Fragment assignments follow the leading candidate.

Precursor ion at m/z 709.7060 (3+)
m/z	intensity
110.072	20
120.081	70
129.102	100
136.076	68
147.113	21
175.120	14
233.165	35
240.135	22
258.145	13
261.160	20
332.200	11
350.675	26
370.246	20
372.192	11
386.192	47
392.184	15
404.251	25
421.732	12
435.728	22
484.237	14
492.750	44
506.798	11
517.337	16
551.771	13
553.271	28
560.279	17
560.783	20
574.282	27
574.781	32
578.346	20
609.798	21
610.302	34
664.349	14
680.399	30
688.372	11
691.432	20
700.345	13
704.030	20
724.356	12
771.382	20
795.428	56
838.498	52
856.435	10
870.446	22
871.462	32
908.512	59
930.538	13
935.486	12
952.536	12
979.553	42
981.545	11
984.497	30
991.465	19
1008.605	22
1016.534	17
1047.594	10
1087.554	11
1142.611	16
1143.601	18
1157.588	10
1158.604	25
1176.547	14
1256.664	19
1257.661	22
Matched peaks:
y1 147.11
y3 404.25
y4 517.34
y5 680.40
y6 795.43
y7 908.51
y8 979.55
y9 1142.61
y10 1256.66
b2 258.15
b5 553.27
b6 700.35
b6(2+) 350.68
b7 771.38
b7(2+) 386.19
b8 870.45
b8(2+) 435.73
b9 984.50
b9(2+) 492.75
b10(2+) 574.28
b11(2+) 609.80
y1-H2O 129.10
b2-H2O 240.14
b9-NH3(2+) 484.24
internal LDY 392.18
H immonium 110.07
F immonium 120.08
Y immonium 136.08
b10(2+) M+1 574.78
b11(2+) M+1 610.30
y10 M+1 1257.66
Peptide call: KEGTHFAVNYALDYLKEK isolated at M+1
Est. probability: 90%
PTMs: none
Molecular formula: C98H148N24O29
Matched intensity: 64%
Backbone bonds with an ion: 13 of 17
Residues the ladder does not order: K1-E2, G3-H5, K16-E17

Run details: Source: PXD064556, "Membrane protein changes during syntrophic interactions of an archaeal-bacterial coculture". Organisms in this study: Nitratidesulfovibrio vulgaris str. Hildenborough and Methanococcus maripaludis S2. Recorded for this sample: treatment: monoculture; material: whole cells; medium: CCMA medium, anaerobic, 37 °C; time: stationary phase. The sample was digested using trypsin. Instrument: Orbitrap Exploris 480; fragmentation: HCD.